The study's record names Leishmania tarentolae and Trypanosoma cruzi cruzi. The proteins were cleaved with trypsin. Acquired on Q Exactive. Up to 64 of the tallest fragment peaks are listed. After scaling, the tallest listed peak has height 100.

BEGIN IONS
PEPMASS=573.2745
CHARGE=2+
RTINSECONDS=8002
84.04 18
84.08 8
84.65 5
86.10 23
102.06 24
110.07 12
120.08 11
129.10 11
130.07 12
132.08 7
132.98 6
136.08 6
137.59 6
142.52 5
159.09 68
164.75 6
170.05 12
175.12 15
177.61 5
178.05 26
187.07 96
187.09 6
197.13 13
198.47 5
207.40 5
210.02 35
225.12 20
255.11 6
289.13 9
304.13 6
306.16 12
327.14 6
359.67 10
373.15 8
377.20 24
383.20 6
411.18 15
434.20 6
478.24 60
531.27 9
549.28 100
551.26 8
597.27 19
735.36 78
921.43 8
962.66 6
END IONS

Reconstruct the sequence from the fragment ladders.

A neutral mass of 1144.534 Da follows from the precursor at m/z 573.2745 with charge 2+.

The y series goes from the C-terminus, and its starting value is water plus a proton (19.018):
y1 175.12: +156.10 = R
y2 306.16: +131.04 = M
y3 377.20: +71.04 = A
y4 478.24: +101.04 = T
y5 549.28: +71.04 = A
y6 735.36: +186.08 = W
y? 921.43: +186.07 = a gap, perhaps W, or A + D, or E + G
Intact peptide (MH+) less the final y ion: 224.11 = a gap (residues unknown)

From the N-terminus, the b series, with one proton (1.007) as its origin:
b? 225.12: +224.11 = a gap (residues unknown)
b? 411.18: +186.06 = a gap, perhaps W, or A + D, or E + G
b? 597.27: +186.09 = W

The steps fix [224.11][186.06]WATAMR, where a mass stands for residues that they leave open.

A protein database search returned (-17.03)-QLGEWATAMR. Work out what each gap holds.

The gap of 224.11 is (-17.03)-QL, calculated 224.116.
The gap of 186.06 is GE, calculated 186.064.
Its calculated mass is 1144.534 Da, and the precursor gives 1144.534.

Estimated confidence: 0.99
Annotated peaks: 549.28 y5, 187.07 int GE, 735.36 y6, 159.09 immonium W, 478.24 y4, 102.06 immonium E, 377.20 y3, 86.10 immonium L/I, 225.12 b2, 597.27 b5, 84.04 a1, 411.18 b4, 175.12 y1, 197.13 a2, 306.16 y2, 359.67 y6-NH3(2+), 289.13 y2-NH3, 531.27 y5-H2O, 921.43 y8, 373.15 int GEW